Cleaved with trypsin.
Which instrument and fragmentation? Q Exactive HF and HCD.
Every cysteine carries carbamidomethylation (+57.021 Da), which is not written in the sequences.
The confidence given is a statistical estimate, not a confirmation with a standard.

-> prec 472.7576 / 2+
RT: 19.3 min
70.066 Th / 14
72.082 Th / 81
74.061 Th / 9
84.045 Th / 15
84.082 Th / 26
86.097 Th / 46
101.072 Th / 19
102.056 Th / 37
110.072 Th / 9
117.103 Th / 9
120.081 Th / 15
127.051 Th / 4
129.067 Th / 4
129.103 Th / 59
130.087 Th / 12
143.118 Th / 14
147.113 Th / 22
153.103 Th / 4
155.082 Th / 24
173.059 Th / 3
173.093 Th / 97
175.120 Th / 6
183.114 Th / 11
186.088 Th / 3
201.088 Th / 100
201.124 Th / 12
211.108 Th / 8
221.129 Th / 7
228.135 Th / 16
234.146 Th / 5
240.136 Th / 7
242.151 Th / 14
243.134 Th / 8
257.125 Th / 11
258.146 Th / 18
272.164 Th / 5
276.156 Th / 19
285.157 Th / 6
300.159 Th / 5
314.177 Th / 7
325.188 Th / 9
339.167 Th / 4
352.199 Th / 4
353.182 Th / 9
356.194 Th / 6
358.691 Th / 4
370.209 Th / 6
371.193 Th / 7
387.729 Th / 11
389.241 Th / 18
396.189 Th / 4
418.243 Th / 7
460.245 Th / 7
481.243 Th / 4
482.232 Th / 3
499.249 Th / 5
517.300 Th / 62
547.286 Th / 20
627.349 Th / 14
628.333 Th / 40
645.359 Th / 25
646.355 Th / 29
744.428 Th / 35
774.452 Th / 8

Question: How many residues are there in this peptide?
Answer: Peptide length = 9 residues.

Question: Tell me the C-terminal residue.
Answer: K, lysine.

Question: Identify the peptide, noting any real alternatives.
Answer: AEVQGALEK - high

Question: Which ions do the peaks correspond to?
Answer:
- b2, 201.088
- a2, 173.093
- Imm-V, 72.082
- y5, 517.300
- y1-H2O, 129.103
- Imm-L/I, 86.097
- y6-NH3, 628.333
- Imm-E, 102.056
- y7, 744.428
- Imm-K-NH3, 84.082
- y6, 645.359
- y1, 147.113
- y2, 276.156
- Imm-Q, 101.072
- y2-H2O, 258.146
- y3, 389.241
- int VQ, 228.135
- Imm-E-H2O, 84.045
- int GAL, 242.151
- y6-H2O, 627.349
- y1-NH3, 130.087
- int QGA, 257.125
- int LE, 243.134
- int GALE, 371.193
- y6-H2O 2+, 314.177
- int VQGA, 356.194
- int VQG, 285.157
- int QGAL, 370.209
- b3, 300.159
- a3, 272.164
- int GA, 129.067
- int QG, 186.088

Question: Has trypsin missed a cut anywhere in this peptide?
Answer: No site was missed.

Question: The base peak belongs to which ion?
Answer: mz=201.088; ion=b2; description=the first 2 residues (AE), charge 1+

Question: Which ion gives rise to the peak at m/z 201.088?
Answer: The peak at m/z 201.088 is assigned to b2, which represents the first 2 residues (AE), charge 1+.